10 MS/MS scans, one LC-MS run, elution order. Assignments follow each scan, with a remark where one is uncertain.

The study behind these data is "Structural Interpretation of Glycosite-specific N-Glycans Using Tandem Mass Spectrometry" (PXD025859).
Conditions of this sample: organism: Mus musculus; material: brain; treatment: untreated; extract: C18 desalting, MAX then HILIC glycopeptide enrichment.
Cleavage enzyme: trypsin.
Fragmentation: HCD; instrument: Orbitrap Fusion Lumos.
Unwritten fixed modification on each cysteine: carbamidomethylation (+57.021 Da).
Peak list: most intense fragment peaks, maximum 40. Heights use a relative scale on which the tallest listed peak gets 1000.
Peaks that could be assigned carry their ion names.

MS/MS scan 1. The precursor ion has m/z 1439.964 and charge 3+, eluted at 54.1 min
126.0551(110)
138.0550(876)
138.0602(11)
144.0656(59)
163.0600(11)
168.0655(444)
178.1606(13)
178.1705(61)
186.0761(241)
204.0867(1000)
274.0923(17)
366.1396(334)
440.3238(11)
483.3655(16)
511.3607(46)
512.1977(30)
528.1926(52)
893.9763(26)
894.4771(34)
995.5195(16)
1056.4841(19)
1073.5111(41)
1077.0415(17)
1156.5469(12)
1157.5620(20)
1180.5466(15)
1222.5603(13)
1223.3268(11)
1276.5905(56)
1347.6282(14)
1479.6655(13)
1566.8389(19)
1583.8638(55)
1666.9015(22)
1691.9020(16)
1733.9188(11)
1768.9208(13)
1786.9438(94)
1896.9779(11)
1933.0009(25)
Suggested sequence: unassigned
Measured neutral mass: 4316.870 Da

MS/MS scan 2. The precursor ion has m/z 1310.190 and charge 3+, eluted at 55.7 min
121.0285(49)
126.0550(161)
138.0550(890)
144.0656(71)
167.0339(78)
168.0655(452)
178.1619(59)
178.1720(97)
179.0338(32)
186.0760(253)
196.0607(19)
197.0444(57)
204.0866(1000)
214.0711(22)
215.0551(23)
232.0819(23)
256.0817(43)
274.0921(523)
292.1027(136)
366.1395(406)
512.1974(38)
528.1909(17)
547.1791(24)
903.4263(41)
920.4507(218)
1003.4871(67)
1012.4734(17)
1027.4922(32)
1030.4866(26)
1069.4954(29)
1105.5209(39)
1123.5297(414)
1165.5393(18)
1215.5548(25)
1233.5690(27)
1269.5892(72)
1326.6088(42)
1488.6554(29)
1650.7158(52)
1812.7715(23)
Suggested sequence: unknown
Measured neutral mass: 3927.548 Da

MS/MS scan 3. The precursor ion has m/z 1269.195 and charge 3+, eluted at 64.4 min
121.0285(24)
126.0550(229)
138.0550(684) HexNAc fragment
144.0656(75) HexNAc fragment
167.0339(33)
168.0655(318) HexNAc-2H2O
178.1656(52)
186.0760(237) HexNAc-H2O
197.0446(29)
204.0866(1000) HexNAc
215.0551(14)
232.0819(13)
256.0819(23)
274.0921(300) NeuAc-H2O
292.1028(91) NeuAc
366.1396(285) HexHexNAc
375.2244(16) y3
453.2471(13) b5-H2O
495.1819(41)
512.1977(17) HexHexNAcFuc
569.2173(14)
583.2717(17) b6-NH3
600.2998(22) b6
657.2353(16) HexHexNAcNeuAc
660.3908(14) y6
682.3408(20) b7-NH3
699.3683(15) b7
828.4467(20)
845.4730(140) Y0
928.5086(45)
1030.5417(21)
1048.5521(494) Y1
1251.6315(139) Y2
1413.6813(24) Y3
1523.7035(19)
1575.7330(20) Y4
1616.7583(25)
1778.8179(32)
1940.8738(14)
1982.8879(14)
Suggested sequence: ANATIEVK, glycosylated (about 2960 Da of glycan, composition uncertain), 0.90
Measured neutral mass: 3804.563 Da

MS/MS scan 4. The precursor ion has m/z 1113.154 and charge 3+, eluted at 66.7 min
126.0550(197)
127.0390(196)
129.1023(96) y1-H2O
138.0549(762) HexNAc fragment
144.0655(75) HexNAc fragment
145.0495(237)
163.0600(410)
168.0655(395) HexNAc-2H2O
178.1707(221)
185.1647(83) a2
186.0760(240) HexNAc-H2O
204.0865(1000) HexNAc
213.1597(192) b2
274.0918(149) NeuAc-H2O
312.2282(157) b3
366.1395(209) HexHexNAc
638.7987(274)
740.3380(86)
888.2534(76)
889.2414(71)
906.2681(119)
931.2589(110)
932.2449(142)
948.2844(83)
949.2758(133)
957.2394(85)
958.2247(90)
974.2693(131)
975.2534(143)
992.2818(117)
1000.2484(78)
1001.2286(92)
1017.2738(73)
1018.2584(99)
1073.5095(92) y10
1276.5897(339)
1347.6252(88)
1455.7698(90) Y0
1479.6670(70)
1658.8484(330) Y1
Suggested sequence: VLVAPPSEEANTTK with an N-glycan of about 1882 Da, composition not settled, 0.90
Measured neutral mass: 3336.440 Da

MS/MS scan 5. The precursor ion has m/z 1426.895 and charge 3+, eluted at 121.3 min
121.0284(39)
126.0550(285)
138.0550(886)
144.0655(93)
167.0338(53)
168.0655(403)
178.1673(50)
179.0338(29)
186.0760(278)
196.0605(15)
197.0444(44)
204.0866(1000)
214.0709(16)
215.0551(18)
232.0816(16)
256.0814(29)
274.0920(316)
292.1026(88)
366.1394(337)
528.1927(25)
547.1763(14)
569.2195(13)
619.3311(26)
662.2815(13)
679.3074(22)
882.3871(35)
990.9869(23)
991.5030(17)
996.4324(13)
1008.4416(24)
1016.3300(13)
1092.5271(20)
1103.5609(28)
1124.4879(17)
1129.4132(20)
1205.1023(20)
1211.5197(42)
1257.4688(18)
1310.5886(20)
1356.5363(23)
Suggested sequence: not identified
Measured neutral mass: 4277.663 Da

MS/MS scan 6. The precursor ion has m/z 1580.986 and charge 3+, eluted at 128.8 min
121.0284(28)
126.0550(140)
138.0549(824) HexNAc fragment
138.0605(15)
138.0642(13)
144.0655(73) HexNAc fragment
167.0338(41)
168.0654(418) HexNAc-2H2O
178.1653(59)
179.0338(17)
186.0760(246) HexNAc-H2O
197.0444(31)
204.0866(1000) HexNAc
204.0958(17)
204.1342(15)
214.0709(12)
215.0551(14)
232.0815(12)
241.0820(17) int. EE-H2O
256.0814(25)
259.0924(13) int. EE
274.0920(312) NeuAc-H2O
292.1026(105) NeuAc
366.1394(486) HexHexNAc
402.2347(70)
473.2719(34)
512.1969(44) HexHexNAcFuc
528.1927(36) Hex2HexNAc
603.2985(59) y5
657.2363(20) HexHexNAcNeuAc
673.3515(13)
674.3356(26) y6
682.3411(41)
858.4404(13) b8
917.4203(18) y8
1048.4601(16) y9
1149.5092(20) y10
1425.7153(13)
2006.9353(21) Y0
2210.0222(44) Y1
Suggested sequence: AVISMLNETMNEAPEETK, glycosylated (about 2733 Da of glycan, composition uncertain), taking the precursor as the M+1 isotope peak, 0.90
Measured neutral mass: 4739.936 Da

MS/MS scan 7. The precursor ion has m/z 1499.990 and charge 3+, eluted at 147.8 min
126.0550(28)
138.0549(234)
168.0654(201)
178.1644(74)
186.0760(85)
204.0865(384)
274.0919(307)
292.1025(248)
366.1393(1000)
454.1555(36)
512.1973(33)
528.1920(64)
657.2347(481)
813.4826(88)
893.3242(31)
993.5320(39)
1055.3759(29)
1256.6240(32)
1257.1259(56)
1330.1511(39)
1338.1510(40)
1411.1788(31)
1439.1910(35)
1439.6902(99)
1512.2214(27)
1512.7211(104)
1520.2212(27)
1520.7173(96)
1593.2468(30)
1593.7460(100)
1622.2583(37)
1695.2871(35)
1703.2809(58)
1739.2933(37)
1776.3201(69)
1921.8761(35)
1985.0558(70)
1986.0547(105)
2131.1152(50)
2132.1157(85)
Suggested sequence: unknown
Measured neutral mass: 4496.948 Da

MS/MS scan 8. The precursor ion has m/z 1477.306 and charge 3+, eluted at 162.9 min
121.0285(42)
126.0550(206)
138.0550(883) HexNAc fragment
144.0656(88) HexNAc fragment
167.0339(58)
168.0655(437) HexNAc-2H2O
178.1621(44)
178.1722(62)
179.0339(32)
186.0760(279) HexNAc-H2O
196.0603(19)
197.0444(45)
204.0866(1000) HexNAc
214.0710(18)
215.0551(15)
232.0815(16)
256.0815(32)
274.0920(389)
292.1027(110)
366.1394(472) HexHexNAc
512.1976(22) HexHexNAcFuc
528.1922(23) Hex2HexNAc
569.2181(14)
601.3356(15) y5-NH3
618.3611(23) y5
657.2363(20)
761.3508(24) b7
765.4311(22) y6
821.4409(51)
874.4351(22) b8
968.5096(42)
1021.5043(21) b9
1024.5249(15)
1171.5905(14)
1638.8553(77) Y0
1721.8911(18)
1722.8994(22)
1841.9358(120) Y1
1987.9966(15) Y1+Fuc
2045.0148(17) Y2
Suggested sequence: MTQESALIFPFLNK, glycosylated (about 2791 Da of glycan, composition uncertain), 0.90
Measured neutral mass: 4428.896 Da

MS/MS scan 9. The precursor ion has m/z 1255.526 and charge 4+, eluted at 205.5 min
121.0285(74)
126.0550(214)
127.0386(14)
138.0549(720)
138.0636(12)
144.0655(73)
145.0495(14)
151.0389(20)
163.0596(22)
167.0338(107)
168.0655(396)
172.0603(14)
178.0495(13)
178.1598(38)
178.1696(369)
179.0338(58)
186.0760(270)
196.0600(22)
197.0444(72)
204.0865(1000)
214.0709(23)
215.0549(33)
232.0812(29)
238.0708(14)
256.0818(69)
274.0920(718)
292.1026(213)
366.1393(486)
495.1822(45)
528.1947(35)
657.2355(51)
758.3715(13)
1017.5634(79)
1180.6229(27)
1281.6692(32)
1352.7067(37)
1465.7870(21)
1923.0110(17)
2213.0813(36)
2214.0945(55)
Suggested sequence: no reliable match
Measured neutral mass: 5018.075 Da

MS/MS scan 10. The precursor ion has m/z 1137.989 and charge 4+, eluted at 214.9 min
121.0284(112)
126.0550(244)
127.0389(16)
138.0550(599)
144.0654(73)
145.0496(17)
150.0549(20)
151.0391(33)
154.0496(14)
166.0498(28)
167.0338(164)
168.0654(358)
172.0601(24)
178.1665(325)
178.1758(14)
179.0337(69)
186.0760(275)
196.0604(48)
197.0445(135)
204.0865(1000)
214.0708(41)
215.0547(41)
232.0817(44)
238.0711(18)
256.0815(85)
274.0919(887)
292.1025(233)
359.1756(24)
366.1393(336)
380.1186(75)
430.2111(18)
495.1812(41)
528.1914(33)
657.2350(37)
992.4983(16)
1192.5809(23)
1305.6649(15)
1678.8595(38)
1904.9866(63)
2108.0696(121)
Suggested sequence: no confident match
Measured neutral mass: 4547.927 Da